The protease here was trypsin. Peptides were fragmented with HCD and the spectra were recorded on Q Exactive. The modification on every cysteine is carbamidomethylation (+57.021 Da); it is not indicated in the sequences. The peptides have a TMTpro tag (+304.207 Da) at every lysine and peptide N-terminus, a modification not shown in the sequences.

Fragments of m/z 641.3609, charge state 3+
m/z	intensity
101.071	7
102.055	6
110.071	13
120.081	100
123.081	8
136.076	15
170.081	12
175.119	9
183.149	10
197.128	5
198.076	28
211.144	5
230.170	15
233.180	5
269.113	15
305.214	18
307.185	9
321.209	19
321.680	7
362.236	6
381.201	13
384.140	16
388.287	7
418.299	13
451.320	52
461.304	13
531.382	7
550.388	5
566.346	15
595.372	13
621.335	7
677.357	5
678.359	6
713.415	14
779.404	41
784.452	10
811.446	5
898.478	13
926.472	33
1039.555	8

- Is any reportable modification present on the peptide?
  No modifications to list.

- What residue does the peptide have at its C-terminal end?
  Lysine, written K.

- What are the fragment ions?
  F immonium 120.081
whole tag 305.214
b1 362.236
y1 451.320
b2 461.304
y2 566.346
b3 621.335
y3 713.415
b5 779.404
y4 784.452
a6 898.478
b6 926.472
b7 1039.555

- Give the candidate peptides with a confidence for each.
  1) GVCTGFLVAFDK	almost certain, 99%

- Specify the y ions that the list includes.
  y1, y2, y3 and y4.

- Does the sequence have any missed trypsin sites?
  The peptide contains none.